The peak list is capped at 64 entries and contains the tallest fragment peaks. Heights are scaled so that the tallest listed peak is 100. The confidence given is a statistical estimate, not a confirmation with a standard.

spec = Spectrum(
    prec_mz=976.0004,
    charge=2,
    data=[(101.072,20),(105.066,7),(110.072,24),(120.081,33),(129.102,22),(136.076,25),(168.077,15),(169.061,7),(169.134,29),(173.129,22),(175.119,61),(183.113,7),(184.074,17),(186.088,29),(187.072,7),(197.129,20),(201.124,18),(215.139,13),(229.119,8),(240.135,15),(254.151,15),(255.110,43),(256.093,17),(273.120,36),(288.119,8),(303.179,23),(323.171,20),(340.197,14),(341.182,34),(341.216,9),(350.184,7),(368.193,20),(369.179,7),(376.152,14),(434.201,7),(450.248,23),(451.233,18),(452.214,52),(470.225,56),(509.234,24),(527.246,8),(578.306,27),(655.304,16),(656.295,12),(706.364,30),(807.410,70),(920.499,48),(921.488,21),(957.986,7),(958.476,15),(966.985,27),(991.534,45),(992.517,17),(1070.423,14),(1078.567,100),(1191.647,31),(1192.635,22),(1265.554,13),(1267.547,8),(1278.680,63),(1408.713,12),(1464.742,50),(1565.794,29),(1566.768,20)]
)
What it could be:
#1 QGSLTGESLSALTQQFQR (prob. 99%)
Elemental formula: C82H135N25O30
Error: +2.9 ppm
Bonds covered: 15 of 17
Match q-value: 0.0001
Order not shown by the fragments: Q1-G2, G6-E7
Fragment assignments:
101.072 a1+
120.081 F immonium
168.077 b2-H2O+
169.061 b2-NH3+
173.129 int. SL-CO
175.119 y1+
183.113 int. SL-H2O
186.088 b2+
187.072 int. GE
197.129 int. LT-H2O
201.124 int. SL
215.139 int. LT
255.110 b3-H2O+
256.093 b3-NH3+
273.120 b3+
288.119 int. TGE
303.179 y2+
368.193 b4-H2O+
369.179 b4-NH3+
450.248 y3+
470.225 b5-NH3+
527.246 b6-NH3+
578.306 y4+
655.304 b7-H2O+
656.295 b7-NH3+
706.364 y5+
807.410 y6+
920.499 y7+
966.985 precursor-H2O++
991.534 y8+
1078.567 y9+
1191.647 y10+
1278.680 y11+
1464.742 y13+
1565.794 y14+

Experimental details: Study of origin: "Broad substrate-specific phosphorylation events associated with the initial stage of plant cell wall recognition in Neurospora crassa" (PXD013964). Species: Neurospora crassa. Recorded for this sample: strain: FGSC 2489; genotype: wild type; medium: Vogel's salts, pre-grown on 2% sucrose; treatment: D-xylose; dose: 2 mM; time: 2 minute. For digestion, trypsin was used. Data acquired on Q Exactive.